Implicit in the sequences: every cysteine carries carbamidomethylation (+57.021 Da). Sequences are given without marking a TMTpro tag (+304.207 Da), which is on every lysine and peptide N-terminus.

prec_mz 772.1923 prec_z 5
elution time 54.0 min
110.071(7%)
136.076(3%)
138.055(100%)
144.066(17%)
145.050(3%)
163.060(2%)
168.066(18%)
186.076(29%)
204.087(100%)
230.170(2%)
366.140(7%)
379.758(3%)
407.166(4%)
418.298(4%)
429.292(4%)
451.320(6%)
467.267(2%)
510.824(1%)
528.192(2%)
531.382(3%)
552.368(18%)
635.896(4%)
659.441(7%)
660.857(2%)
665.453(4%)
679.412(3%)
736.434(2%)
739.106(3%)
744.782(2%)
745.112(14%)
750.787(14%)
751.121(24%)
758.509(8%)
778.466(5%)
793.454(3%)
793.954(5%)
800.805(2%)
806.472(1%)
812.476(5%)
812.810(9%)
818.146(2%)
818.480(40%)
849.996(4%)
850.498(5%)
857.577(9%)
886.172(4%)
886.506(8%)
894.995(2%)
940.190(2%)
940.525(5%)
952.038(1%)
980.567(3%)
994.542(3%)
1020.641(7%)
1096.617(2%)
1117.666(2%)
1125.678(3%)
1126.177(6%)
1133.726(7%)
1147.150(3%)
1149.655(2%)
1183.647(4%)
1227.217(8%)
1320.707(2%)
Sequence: LLQVVYLHSNNITK carrying about 1607 Da of N-glycan of unsettled composition
Reliability: 0.90
Alternatives: nothing close
Peak assignments:
- 451.320: y1
- 552.368: y2
- 665.453: y3
- 980.567: y6
- 418.298: b1
- 531.382: b2
- 659.441: b3
- 758.509: b4
- 857.577: b5
- 1020.641: b6
- 1133.726: b7
- 635.896: b8++
- 679.412: b9++
- 736.434: b10++
- 793.454: b11++
- 849.996: b12++
- 138.055: oxonium HexNAc fragment
- 144.066: oxonium HexNAc fragment
- 168.066: oxonium HexNAc-2H2O
- 186.076: oxonium HexNAc-H2O
- 204.087: oxonium HexNAc
- 366.140: oxonium HexHexNAc
- 528.192: oxonium Hex2HexNAc
- 750.787: Y0+++
- 818.480: Y1+++
- 886.172: Y2+++
- 940.190: Y3+++
- 1125.678: Y0++
- 1227.217: Y1++
- 110.071: immonium H
- 136.076: immonium Y
- 751.121: Y0+++ 13C
- 793.954: b11++ 13C
- 850.498: b12++ 13C
- 886.506: Y2+++ 13C
- 940.525: Y3+++ 13C
- 1126.177: Y0++ 13C

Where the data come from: Derived from Homo sapiens. Recorded for this sample: material: aortic valve leaflet; extract: guanidine HCl extract, glycopeptide enriched (HILIC-Z); multiplexed groups: control valve, noncalcified and calcified regions of diseased valve, pooled reference. Digestion of the proteins employed trypsin. The measurements used Orbitrap Ascend as the mass spectrometer and HCD for fragmentation.